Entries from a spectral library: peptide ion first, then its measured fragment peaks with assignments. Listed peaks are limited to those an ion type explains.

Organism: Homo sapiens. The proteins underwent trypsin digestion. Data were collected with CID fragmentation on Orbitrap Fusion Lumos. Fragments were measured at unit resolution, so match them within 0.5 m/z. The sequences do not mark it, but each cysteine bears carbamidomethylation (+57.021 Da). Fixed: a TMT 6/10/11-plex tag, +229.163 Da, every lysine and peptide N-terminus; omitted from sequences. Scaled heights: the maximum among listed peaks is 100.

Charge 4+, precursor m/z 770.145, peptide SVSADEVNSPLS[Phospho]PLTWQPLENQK
376.31	45	y1
479.44	100	y6++
504.35	17	y2
543.35	25	y7++
618.28	38	y3
636.34	25	y8++
791.97	19	y11++
804.56	47	b14-H3PO4++
818.33	34	b6
844.42	18	b14-H2O++
875.37	24	y12++
917.35	32	b7
957.41	43	y6
980.46	48	y14++
987.87	24	b16-H2O++
1011.99	23	b17-H3PO4++
1052.00	29	b17-H2O++
1080.91	14	y16++
1118.43	38	b9
1119.37	19	b9 M+1
Certainty: good, 90%